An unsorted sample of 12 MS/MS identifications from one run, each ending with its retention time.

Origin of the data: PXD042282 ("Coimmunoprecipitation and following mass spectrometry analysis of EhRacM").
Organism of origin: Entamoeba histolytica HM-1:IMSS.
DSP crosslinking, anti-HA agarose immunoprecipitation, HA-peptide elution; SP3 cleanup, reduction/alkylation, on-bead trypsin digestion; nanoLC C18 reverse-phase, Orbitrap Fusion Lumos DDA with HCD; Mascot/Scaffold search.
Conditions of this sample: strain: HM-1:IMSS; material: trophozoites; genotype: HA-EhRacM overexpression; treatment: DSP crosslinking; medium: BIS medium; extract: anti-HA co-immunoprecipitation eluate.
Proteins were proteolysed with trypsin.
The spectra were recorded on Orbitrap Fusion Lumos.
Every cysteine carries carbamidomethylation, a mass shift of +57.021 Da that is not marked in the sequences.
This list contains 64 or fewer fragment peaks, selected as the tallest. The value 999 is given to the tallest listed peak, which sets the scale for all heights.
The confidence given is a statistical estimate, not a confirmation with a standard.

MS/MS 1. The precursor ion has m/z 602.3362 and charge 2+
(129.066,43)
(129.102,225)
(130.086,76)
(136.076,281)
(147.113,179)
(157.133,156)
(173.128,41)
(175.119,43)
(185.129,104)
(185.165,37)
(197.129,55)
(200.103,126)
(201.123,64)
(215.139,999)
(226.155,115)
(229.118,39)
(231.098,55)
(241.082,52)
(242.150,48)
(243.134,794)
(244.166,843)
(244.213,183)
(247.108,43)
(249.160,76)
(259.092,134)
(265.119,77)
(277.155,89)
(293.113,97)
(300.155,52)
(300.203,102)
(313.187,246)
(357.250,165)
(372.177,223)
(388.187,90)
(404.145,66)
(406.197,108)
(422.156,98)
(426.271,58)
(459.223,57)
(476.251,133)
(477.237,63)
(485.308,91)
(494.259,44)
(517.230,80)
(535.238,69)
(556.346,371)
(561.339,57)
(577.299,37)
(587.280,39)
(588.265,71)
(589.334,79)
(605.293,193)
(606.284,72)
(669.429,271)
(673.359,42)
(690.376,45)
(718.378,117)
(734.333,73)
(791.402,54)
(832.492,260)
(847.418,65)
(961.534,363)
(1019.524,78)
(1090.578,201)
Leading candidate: IEEYLAQIPK
Confidence: almost certain, 99%
Annotated peaks: a2 at 215.14 | y2 at 244.17 | b2 at 243.13 | y5 at 556.35 | y8 at 961.53 | imm(Y) at 136.08 | y6 at 669.43 | y7 at 832.49 | LAQ internal at 313.19 | y1-H2O at 129.10 | b3 at 372.18 | y9 at 1090.58 | y1 at 147.11 | y3 at 357.25 | LA-CO internal at 157.13 | EE internal at 259.09 | YLAQ internal at 476.25 | AQ internal at 200.10 | y2-H2O at 226.16 | EYL internal at 406.20 | LA internal at 185.13 | EEY internal at 422.16 | EY internal at 293.11 | y4 at 485.31 | EYL-H2O internal at 388.19 | YL internal at 277.16 | b4-H2O at 517.23 | EY-CO internal at 265.12 | y1-NH3 at 130.09 | YL-CO internal at 249.16 | b4 at 535.24 | EEY-H2O internal at 404.15 | b7 at 847.42 | EYLA internal at 477.24 | LAQI internal at 426.27 | EE-CO internal at 231.10 | EE-H2O internal at 241.08 | QI internal at 242.15
Retention time: 59.7 min

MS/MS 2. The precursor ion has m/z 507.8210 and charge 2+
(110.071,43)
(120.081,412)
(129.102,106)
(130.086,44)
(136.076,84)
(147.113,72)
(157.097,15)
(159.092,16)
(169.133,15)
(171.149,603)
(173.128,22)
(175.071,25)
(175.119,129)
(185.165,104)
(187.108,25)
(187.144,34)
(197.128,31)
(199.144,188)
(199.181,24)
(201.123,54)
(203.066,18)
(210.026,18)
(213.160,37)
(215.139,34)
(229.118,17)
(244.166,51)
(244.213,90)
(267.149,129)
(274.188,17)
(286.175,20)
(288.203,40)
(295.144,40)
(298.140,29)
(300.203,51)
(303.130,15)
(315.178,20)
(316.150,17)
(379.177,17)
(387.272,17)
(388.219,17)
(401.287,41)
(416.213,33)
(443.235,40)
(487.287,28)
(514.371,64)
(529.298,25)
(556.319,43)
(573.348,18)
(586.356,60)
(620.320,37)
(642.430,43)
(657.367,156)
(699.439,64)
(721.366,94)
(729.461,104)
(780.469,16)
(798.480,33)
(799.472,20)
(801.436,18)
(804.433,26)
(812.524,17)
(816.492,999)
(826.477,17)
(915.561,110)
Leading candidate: VVSSQLLLR
Confidence: almost certain, 99%
Annotated peaks: y7 at 816.49 | a2 at 171.15 | b2 at 199.14 | y1 at 175.12 | y8 at 915.56 | y6 at 729.46 | y4 at 514.37 | y5 at 642.43 | y3 at 401.29 | y2 at 288.20 | SSQL internal at 416.21 | y7-H2O at 798.48 | SS internal at 175.07 | VS internal at 187.11 | b3 at 286.18 | y7-NH3 at 799.47 | SSQ internal at 303.13
Retention time: 54.5 min

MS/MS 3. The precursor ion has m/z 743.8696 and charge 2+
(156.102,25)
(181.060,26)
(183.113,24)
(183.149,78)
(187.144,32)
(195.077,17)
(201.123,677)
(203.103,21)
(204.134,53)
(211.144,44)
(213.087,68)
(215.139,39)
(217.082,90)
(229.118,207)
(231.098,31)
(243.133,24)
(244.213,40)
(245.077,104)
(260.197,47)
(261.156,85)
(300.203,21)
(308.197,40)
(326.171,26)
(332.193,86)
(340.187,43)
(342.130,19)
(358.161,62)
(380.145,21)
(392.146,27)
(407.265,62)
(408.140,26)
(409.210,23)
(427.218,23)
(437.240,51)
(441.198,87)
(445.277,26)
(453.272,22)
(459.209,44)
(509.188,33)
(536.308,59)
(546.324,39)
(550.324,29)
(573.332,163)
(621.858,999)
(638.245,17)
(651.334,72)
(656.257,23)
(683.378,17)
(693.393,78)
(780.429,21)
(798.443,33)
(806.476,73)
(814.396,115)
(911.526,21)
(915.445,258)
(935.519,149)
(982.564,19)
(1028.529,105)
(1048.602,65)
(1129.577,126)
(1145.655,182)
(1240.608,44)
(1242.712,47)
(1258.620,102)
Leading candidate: DIETLTYDEFLK
Confidence: almost certain, 99%
Annotated peaks: a2 at 201.12 | y7 at 915.45 | b2 at 229.12 | y9 at 1129.58 | y6 at 814.40 | y8 at 1028.53 | y10 at 1258.62 | b4-H2O at 441.20 | y5 at 651.33 | b3 at 358.16 | y3 at 407.27 | y4 at 536.31 | y2 at 260.20 | b4 at 459.21 | y10-H2O at 1240.61 | TYDE internal at 509.19 | DEF internal at 392.15 | YDE internal at 408.14 | TYD internal at 380.15
Looks chimeric with: DEPPIEIFTIAGGK (2+, m/z 743.89): y2 at 204.13 | b2 at 245.08 | y3 at 261.16 | y4 at 332.19 | b3 at 342.13 | y5 at 445.28 | y6 at 546.32 | y7 at 693.39 | y8 at 806.48 | y9 at 935.52 | y10 at 1048.60 | y11 at 1145.66 | y12 at 1242.71
Retention time: 78.7 min

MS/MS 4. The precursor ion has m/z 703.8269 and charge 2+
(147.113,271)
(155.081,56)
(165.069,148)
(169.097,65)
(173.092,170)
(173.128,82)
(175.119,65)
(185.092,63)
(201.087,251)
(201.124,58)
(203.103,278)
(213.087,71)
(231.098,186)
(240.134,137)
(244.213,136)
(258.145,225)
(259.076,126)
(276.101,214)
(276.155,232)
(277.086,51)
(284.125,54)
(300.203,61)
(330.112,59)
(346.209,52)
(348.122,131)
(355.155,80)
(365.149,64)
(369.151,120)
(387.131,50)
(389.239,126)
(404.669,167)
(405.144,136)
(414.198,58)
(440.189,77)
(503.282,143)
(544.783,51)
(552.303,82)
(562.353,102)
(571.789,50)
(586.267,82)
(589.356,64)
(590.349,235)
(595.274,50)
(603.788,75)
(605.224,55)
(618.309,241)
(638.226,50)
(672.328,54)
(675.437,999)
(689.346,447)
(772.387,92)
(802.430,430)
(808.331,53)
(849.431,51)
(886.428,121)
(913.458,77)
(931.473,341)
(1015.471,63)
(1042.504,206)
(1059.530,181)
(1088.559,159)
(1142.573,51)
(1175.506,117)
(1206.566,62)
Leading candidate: AEM[Oxidation]QELADNIEK
Confidence: almost certain, 99%
Annotated peaks: y6 at 689.35 | y7 at 802.43 | y8 at 931.47 | y1 at 147.11 | b2 at 201.09 | y5 at 618.31 | y2 at 276.16 | y2-H2O at 258.15 | M[Oxidation]Q internal at 276.10 | y9-NH3 at 1042.50 | y9 at 1059.53 | a2 at 173.09 | y4 at 503.28 | EM[Oxidation]Q internal at 405.14 | b3 at 348.12 | y3 at 389.24 | EM[Oxidation]-H2O internal at 259.08 | y8-H2O at 913.46 | y10^2 at 603.79 | y10 at 1206.57 | b3-H2O at 330.11 | LADN internal at 414.20 | b5 at 605.22 | b3-CH4SO at 284.13 | EM[Oxidation] internal at 277.09 | y10-CH4SO at 1142.57 | EM[Oxidation]Q-H2O internal at 387.13 | y10-CH4SO^2 at 571.79 | y10-NH3^2 at 595.27
Looks chimeric with: TECENGYYLEK (2+, m/z 703.30): b2 at 231.10 | y4 at 552.30 | y6 at 772.39 | y7 at 886.43 | y8 at 1015.47 | y9 at 1175.51
Retention time: 40.5 min

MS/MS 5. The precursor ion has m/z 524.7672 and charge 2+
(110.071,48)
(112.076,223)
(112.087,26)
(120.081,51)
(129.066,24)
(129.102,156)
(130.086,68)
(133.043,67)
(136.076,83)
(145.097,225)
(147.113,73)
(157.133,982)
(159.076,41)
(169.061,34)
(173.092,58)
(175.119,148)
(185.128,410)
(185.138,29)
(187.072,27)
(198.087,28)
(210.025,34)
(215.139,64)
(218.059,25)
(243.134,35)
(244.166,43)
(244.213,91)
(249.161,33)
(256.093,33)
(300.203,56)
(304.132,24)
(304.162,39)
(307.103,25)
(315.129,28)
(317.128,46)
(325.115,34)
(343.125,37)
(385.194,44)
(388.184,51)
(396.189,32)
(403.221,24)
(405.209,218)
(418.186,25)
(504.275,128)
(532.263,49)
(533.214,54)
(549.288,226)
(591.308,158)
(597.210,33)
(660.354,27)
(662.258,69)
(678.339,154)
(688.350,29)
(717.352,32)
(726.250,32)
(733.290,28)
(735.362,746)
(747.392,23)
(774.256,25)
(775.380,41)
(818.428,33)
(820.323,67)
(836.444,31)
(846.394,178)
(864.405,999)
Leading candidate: ALEGSSVTER
Confidence: almost certain, 99%
Annotated peaks: y8 at 864.41 | a2 at 157.13 | y7 at 735.36 | b2 at 185.13 | y3 at 405.21 | y8-H2O at 846.39 | y5 at 591.31 | y6 at 678.34 | y1 at 175.12 | y4 at 504.28 | LE-CO internal at 215.14 | y3-NH3 at 388.18 | EG-CO internal at 159.08 | y2 at 304.16 | LE internal at 243.13 | EG-H2O internal at 169.06 | y7-H2O at 717.35 | EG internal at 187.07 | imm(R-NH3) at 112.09
Retention time: 28.7 min

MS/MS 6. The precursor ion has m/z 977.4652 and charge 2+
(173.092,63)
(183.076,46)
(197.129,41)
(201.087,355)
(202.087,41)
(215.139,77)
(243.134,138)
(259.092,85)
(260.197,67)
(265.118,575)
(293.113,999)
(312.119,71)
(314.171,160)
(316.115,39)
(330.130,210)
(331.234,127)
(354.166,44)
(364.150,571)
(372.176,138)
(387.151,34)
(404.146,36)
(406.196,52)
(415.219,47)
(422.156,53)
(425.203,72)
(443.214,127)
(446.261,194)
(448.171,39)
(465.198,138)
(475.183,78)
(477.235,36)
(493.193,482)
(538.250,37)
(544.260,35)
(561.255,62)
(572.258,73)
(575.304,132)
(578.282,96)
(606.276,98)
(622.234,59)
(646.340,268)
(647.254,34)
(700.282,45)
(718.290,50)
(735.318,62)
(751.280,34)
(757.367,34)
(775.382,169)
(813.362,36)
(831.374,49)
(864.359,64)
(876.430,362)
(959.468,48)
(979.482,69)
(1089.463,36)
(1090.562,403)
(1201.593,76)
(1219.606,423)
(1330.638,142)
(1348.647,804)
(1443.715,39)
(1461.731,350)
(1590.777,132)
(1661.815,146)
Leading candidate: YEAEIEELTTEAEDALK
Confidence: almost certain, 99%
Annotated peaks: b2 at 293.11 | y12 at 1348.65 | a2 at 265.12 | b3 at 364.15 | b4 at 493.19 | y11 at 1219.61 | y10 at 1090.56 | y8 at 876.43 | EA internal at 201.09 | y13 at 1461.73 | y6 at 646.34 | EAE internal at 330.13 | y4 at 446.26 | y7 at 775.38 | AEI internal at 314.17 | y15 at 1661.82 | y12-H2O at 1330.64 | EI internal at 243.13 | EIE internal at 372.18 | a4 at 465.20 | y14 at 1590.78 | y5 at 575.30 | y3 at 331.23 | EAEI internal at 443.21 | b5 at 606.28 | a5 at 578.28 | EE internal at 259.09 | b4-H2O at 475.18 | LT internal at 215.14 | y11-H2O at 1201.59 | EAE-H2O internal at 312.12 | y2 at 260.20 | b7 at 864.36 | EA-CO internal at 173.09 | b6 at 735.32 | y9-H2O at 959.47 | EA-H2O internal at 183.08 | EIE-H2O internal at 354.17 | LT-H2O internal at 197.13 | AED internal at 316.12 | y13-H2O at 1443.72 | AEDA internal at 387.15 | y7-H2O at 757.37
Retention time: 84.5 min

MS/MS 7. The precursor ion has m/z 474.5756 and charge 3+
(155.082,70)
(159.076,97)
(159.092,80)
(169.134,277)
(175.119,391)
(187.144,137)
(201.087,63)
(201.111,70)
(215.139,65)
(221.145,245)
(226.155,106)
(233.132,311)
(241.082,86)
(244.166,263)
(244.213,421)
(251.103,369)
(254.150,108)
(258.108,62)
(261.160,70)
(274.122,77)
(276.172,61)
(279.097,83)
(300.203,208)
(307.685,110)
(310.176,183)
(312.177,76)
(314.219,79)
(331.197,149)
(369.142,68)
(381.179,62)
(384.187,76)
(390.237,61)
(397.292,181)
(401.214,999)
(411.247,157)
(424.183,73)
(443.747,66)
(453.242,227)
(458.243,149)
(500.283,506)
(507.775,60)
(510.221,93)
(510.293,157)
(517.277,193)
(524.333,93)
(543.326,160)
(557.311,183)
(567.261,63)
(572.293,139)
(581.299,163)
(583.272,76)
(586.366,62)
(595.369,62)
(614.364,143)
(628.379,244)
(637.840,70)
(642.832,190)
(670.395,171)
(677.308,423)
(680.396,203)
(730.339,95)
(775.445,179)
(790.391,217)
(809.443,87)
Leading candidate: M[Oxidation]IEEQFKVPER
Confidence: almost certain, 99%
Annotated peaks: y3 at 401.21 | y4 at 500.28 | y1 at 175.12 | a2 at 233.13 | y5 at 628.38 | prec-CH4SO^3 at 453.24 | y6 at 775.45 | y9^2 at 581.30 | y9-H2O^2 at 572.29 | b6-CH4SO at 730.34 | y3-NH3 at 384.19 | b5-CH4SO at 583.27 | y10^2 at 637.84 | y3^2 at 201.11 | y7-NH3^2 at 443.75 | y8-H2O^2 at 507.78
Retention time: 46.3 min

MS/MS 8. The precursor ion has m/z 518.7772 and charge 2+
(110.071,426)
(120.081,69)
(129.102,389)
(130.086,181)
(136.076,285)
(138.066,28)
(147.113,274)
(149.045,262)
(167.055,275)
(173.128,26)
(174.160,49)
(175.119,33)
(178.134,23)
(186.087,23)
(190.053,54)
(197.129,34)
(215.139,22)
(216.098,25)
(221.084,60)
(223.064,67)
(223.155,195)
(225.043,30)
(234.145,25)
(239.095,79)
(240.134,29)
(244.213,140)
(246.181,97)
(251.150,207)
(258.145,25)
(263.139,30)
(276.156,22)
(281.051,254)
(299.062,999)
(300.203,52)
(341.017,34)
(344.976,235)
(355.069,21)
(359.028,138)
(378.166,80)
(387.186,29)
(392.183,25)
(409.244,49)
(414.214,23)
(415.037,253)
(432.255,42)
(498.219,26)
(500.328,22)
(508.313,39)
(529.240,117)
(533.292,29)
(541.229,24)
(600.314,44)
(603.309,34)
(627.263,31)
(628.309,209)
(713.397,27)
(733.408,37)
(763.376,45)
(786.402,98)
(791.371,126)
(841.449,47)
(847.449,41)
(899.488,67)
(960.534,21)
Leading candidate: HLYDVYVK
Confidence: almost certain, 99%
Annotated peaks: imm(H) at 110.07 | y1-H2O at 129.10 | imm(Y) at 136.08 | y1 at 147.11 | b5 at 628.31 | b2 at 251.15 | a2 at 223.16 | y1-NH3 at 130.09 | b6 at 791.37 | b4 at 529.24 | y6 at 786.40 | y2 at 246.18 | YDV internal at 378.17 | y7 at 899.49 | y3 at 409.24 | a6 at 763.38 | a5 at 600.31 | y4 at 508.31 | b6-H2O^2 at 387.19 | LYD internal at 392.18 | YDVY internal at 541.23 | b3 at 414.21
Retention time: 45.8 min

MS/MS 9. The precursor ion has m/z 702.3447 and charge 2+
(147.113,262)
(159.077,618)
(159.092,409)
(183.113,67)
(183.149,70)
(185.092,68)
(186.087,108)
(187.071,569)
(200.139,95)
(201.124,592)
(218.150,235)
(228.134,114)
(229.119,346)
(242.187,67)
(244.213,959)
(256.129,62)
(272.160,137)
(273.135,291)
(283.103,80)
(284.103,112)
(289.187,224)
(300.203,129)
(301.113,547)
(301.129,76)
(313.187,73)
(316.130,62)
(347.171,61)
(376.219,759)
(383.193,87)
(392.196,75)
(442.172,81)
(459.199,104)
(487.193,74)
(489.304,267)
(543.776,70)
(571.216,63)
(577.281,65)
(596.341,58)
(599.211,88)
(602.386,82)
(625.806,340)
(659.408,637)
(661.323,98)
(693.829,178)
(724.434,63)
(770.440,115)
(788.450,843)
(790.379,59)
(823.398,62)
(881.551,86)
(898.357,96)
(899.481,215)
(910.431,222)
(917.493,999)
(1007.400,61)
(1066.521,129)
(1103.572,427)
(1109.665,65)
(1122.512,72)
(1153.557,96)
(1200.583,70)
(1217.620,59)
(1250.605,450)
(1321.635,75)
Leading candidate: DANWEEGLISAAK
Confidence: almost certain, 99%
Annotated peaks: y9 at 917.49 | y8 at 788.45 | y4 at 376.22 | y7 at 659.41 | a2 at 159.08 | y2-NH3 at 201.12 | b2 at 187.07 | b3 at 301.11 | y10 at 1103.57 | imm(W) at 159.09 | NW-CO internal at 273.14 | y5 at 489.30 | y1 at 147.11 | y2 at 218.15 | y3 at 289.19 | y9-H2O at 899.48 | prec-NH3^2 at 693.83 | y3-NH3 at 272.16 | y8-H2O at 770.44 | AN internal at 186.09 | a4 at 459.20 | b8-NH3 at 898.36 | y2-H2O at 200.14 | b5-NH3 at 599.21 | y6 at 602.39 | b3-H2O at 283.10 | NW internal at 301.13 | b4 at 487.19 | y10-NH3^2 at 543.78 | y11-NH3 at 1200.58 | WE internal at 316.13 | y11 at 1217.62
Retention time: 68.8 min

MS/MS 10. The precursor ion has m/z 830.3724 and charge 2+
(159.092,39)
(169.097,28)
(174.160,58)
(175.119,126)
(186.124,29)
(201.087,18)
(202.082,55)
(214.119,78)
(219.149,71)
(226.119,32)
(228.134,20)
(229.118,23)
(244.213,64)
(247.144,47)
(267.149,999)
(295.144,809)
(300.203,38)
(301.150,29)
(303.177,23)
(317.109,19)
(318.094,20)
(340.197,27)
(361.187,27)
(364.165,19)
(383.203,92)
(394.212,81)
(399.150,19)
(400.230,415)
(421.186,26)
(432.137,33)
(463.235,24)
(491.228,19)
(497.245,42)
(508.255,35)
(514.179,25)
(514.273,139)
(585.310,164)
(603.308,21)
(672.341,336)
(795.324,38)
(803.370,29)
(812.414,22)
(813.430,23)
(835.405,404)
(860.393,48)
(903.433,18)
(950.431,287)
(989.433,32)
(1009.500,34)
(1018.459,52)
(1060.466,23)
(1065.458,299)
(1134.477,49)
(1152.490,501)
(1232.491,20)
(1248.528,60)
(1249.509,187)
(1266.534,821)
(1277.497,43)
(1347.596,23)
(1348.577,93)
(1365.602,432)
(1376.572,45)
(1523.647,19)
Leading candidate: FFVNSDDYSANPQR
Confidence: almost certain, 99%
Annotated peaks: a2 at 267.15 | y11 at 1266.53 | b2 at 295.14 | y10 at 1152.49 | y12 at 1365.60 | y3 at 400.23 | y7 at 835.41 | y6 at 672.34 | y9 at 1065.46 | y8 at 950.43 | y11-NH3 at 1249.51 | y5 at 585.31 | y4 at 514.27 | y1 at 175.12 | y12-NH3 at 1348.58 | y3-NH3 at 383.20 | b3 at 394.21 | VN internal at 214.12 | FV-CO internal at 219.15 | y11-H2O at 1248.53 | NS internal at 202.08 | y10-H2O at 1134.48 | FV internal at 247.14 | y4-NH3 at 497.25 | b4 at 508.26 | NSDD internal at 432.14 | PQ internal at 226.12 | VNS internal at 301.15 | VN-CO internal at 186.12 | FVN internal at 361.19 | y2 at 303.18 | y12-H2O at 1347.60 | SDD internal at 318.09 | NSD internal at 317.11 | b4-NH3 at 491.23
Retention time: 53.6 min

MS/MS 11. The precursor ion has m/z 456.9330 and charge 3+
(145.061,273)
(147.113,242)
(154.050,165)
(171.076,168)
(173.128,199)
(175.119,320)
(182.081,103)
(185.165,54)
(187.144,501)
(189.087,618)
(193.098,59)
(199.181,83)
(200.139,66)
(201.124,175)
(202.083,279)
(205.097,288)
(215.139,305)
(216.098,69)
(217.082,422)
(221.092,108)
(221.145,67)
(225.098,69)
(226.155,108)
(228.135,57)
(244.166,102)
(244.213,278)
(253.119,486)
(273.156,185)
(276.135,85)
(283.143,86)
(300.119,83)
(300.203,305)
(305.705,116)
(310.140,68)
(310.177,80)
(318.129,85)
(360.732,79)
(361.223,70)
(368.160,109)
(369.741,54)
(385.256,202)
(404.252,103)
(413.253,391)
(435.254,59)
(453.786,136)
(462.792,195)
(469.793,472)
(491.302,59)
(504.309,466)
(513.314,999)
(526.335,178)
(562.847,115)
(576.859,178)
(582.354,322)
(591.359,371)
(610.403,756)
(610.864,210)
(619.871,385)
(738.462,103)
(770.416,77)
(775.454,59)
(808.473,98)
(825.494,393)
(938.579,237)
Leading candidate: SETIISQPKPIR
Confidence: almost certain, 99%
Annotated peaks: y5 at 610.40 | a2 at 189.09 | y8^2 at 469.79 | b2 at 217.08 | y7 at 825.49 | y7^2 at 413.25 | y1 at 175.12 | y8 at 938.58 | y3 at 385.26 | y9^2 at 526.34 | y10^2 at 576.86 | y5^2 at 305.71 | y6 at 738.46 | y7-NH3 at 808.47 | b3 at 318.13 | b3-H2O at 300.12 | y6-NH3^2 at 361.22
Retention time: 40.6 min

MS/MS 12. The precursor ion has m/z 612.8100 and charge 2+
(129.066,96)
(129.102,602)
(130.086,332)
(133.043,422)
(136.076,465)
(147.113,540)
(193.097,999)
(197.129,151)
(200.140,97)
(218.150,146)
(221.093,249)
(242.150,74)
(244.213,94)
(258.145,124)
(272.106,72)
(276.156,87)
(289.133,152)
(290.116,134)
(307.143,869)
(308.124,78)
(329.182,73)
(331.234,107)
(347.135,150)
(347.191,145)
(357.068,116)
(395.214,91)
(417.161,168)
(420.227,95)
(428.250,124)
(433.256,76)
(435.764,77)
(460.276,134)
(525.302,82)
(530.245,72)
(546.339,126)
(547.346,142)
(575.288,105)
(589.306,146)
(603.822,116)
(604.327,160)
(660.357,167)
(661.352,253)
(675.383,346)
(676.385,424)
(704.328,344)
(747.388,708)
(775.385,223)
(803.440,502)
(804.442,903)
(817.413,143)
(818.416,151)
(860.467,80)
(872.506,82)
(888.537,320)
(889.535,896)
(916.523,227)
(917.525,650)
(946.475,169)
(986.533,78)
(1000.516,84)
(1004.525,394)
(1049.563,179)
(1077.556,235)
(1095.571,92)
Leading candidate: GYSGISAEEIAK
Confidence: almost certain, 99%
Annotated peaks: a2 at 193.10 | y7 at 747.39 | y1-H2O at 129.10 | y1 at 147.11 | imm(Y) at 136.08 | y10 at 1004.53 | y1-NH3 at 130.09 | b2 at 221.09 | SAEE internal at 417.16 | y6 at 660.36 | b4-H2O at 347.14 | y2 at 218.15 | b3-H2O at 290.12 | y4 at 460.28 | SGI internal at 258.15 | y3 at 331.23 | y11-H2O^2 at 575.29 | y2-H2O at 200.14 | y8 at 860.47 | b3 at 308.12 | GISA internal at 329.18
Looks chimeric with: RLYLEQICK (2+, m/z 611.84): y2 at 307.14 | y3 at 420.23 | b3 at 433.26 | b4 at 546.34 | b5 at 675.38 | b6 at 803.44 | b7 at 916.52
Retention time: 48.0 min